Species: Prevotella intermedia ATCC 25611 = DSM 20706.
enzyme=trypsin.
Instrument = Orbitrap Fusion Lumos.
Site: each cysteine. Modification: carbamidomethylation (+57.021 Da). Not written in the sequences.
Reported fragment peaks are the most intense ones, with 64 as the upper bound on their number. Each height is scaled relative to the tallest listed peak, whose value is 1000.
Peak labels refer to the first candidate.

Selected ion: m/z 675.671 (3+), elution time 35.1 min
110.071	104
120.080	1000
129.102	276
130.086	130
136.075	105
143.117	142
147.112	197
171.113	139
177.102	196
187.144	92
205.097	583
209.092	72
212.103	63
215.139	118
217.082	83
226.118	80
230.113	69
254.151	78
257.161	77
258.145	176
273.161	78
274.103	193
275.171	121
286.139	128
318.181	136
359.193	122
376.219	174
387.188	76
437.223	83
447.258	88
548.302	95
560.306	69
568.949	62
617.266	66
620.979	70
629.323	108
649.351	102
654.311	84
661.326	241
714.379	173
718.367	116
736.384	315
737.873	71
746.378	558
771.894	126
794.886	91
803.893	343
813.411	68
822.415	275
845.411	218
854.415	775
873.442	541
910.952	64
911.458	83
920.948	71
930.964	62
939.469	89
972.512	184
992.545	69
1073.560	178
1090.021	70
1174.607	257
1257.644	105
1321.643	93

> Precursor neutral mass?
By the relation M = (m/z − 1.00728) × 3, M is 2023.991 Da.

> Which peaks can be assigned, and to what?
ion	m/z
y1	147.112
y2	275.171
y3	376.219
y4	447.258
y5	548.302
y6	649.351
y7	736.384
y8	873.442
y8^2	437.223
y9	972.512
y10	1073.560
y11	1174.607
y12	1321.643
y12^2	661.326
y14^2	746.378
y15^2	803.893
y16^2	854.415
y17^2	910.952
y18^2	939.469
b2	205.097
b3	318.181
y1-H2O	129.102
y1-NH3	130.086
y2-H2O	257.161
y2-NH3	258.145
y3-NH3	359.193
y7-H2O	718.367
y12-CH4SO	1257.644
y12-CH4SO^2	629.323
y14-CH4SO^2	714.379
y15-CH4SO^2	771.894
y15-H2O^2	794.886
y16-CH4SO^2	822.415
y16-H2O^2	845.411
a2	177.102
internal GI-CO	143.117
internal GI	171.113
internal IT-CO	187.144
internal TQ-H2O	212.103
internal IT	215.139
internal TD	217.082
internal TQ	230.113
internal TDG	274.103
internal DGL	286.139
internal GITD	387.188
imm H	110.071
imm F	120.080
y17^2 M+1	911.458

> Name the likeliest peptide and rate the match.
FGITDGLM(+15.99)TTVHSTTATQK
Estimated confidence: 99%

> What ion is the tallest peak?
For m/z 120.080, the assignment is imm F: the immonium ion of phenylalanine.

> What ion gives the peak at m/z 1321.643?
What appears at m/z 1321.643 is y12, namely the last 12 residues (MTTVHSTTATQK), charge 1+.

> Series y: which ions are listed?
y1, y2, y3, y4, y5, y6, y7, y8, y9, y10, y11, y12, y14, y15, y16, y17 and y18.

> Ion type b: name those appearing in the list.
b2 and b3.